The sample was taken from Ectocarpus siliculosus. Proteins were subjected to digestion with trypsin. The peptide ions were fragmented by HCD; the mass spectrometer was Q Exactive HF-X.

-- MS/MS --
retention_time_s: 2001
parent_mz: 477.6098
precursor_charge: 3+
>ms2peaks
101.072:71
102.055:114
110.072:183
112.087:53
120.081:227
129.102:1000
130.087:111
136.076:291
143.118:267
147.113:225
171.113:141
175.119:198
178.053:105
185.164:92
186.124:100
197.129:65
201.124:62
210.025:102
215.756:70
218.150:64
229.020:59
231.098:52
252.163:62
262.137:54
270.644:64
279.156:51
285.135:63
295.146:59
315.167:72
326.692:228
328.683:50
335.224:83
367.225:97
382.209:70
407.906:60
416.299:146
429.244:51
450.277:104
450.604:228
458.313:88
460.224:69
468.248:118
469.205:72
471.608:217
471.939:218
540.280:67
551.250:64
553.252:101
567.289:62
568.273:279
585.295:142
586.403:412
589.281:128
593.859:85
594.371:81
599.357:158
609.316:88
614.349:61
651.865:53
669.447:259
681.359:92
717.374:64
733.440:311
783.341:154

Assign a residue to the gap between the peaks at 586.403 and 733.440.
The gap comes to 147.037. The residue that fits is methionine (M) with oxidation, residue mass 147.035.

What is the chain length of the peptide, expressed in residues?
Length: 12 residues.

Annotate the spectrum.
147.11 = y1; 416.30 = y3; 586.40 = y5; 733.44 = y6; 367.23 = y6^2; 594.37 = y10^2; 585.30 = b5; 129.10 = y1-H2O; 130.09 = y1-NH3; 335.22 = y6-CH4SO^2; 469.21 = b4-NH3; 567.29 = b5-H2O; 568.27 = b5-NH3; 681.36 = b6-NH3; 101.07 = a1; 471.61 = precursor-H2O^3; 471.94 = precursor-NH3^3; 112.09 = immonium R-NH3

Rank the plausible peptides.
- QDKNVIM[Oxidation]GIIRK: 0.99

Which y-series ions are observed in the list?
y1, y3, y5, y6 and y10.